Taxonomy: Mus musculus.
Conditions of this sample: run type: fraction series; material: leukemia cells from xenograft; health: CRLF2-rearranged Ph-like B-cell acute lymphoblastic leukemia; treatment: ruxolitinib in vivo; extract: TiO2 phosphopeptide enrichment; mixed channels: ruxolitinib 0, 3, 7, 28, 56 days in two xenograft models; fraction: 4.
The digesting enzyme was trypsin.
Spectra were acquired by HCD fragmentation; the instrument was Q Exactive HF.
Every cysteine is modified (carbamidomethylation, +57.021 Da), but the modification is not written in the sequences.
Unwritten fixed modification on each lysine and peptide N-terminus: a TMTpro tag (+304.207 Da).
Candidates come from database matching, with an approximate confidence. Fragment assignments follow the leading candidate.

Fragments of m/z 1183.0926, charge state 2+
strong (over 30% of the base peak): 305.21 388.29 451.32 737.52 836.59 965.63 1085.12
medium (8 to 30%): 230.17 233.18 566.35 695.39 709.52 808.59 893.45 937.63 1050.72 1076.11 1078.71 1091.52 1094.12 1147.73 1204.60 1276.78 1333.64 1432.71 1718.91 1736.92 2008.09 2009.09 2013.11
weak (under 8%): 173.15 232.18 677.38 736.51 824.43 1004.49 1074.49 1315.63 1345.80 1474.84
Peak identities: 451.32 is y1 +K, 566.35 is y2 +D, 695.39 is y3 +E, 824.43 is y4 +E, 737.52 is b1 +K, 836.59 is b2 +V, 965.63 is b3 +E, 1078.71 is b4 +L, 677.38 is y3-H2O, 893.45 is y5-H3PO4, 1147.73 is b5-H3PO4, 1276.78 is b6-H3PO4, 709.52 is a1, 808.59 is a2, 937.63 is a3, 1050.72 is a4, 305.21 is intact tag
Possible identities: {"KVELS[Phospho]ES[Phospho]EEDK": 0.99}
Mods: phosphorylation on S5 and phosphorylation on S7
Calculated mass: 2364.1684 Da
Precursor mass error: +0.9 ppm
Matched intensity: 59%
Cleavages seen: 8 of 10
Protein match: Serine/arginine repetitive matrix protein 1 (Srrm1, Q52KI8)
Precursor neutral mass: 2364.171 Da
Stretches of unproven order: S5-S7